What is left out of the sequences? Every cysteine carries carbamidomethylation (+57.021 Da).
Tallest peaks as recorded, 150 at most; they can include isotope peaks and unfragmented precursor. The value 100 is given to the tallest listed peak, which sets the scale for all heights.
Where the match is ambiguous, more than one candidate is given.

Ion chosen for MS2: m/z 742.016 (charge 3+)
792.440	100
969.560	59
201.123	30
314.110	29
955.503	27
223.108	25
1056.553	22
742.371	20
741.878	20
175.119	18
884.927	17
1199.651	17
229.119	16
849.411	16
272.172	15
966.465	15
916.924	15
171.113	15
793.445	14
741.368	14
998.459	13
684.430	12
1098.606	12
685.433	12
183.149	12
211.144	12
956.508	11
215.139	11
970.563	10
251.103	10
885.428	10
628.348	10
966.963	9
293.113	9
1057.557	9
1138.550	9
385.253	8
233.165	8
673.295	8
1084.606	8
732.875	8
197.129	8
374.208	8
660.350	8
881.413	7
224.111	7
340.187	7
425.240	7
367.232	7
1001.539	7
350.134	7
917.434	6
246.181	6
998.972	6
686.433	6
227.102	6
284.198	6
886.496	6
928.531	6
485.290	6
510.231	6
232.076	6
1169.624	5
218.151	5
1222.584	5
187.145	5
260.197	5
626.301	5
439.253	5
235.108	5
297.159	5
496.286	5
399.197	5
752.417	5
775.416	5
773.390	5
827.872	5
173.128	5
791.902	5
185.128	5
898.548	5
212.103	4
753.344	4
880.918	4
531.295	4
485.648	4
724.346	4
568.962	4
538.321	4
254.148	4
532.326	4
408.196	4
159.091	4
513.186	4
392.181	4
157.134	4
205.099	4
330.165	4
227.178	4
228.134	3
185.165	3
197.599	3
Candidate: not identified

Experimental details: Coral skeleton with tissue was lysed in 5% SDS by brushing and tip sonication, then reduced (DTT), alkylated (CAA) and trypsin-digested on micro S-traps; label-free bottom-up LC-MS/MS on an Orbitrap Fusion Lumos. Sample details: organism: Colpophyllia natans; material: coral nubbin (tissue with skeleton). Proteins were subjected to digestion with trypsin. Measured on Orbitrap Fusion Lumos.